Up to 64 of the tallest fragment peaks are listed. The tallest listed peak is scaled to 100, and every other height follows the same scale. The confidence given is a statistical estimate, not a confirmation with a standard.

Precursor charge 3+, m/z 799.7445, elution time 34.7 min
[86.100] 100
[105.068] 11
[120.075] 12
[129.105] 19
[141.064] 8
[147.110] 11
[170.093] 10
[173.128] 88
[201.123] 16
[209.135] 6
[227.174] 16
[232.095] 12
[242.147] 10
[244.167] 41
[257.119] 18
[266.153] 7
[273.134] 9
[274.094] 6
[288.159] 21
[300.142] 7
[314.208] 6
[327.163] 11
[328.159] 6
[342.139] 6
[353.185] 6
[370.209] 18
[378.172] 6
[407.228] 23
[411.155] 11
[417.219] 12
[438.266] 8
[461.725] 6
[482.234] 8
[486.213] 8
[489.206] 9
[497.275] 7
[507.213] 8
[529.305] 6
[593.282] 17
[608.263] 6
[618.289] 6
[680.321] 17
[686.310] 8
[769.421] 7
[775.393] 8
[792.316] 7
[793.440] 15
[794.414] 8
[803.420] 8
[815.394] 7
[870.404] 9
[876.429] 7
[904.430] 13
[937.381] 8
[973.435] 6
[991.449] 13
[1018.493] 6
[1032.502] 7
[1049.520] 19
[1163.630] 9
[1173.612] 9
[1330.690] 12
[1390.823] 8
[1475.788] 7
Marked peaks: 129.105 y(1)-H2O | 147.110 y(1) | 173.128 a(2) | 201.123 b(2) | 227.174 int. LL | 242.147 int. LQ | 244.167 y(2) | 257.119 int. QQ | 288.159 b(3) | 314.208 int. SLL | 327.163 b(4)-H2O | 370.209 int. LQQ | 407.228 y(3) | 593.282 y(5) | 680.321 y(6) | 686.310 b(9)-H2O | 775.393 y(7)-H2O | 793.440 y(7) | 904.430 b(11)-H2O | 991.449 b(12)-H2O | 1018.493 y(20)-NH3 2+ | 1032.502 y(9)-NH3 | 1049.520 y(9) | 1330.690 b(15)-H2O | 1475.788 y(13)
Ranking:
#1 SISGGTGSGFASLLLQQLSADYPK	strong, 90%
Modified residues: none | Precursor mass error: -4.5 ppm | Explained intensity: 52% | Bond coverage: 10 of 23 | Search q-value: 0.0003 | From protein: Tubulin alpha chain (410614, A0A7M7R4V4) | Location: 141-164 | Species: Apis mellifera

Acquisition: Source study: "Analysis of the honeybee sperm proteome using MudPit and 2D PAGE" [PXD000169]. Taxonomy: Apis mellifera. Sample conditions: material: sperm; time: adult male, 2-3 weeks after emergence; method: MudPIT, strong cation exchange then C18, Agilent QTOF. The protease used was trypsin.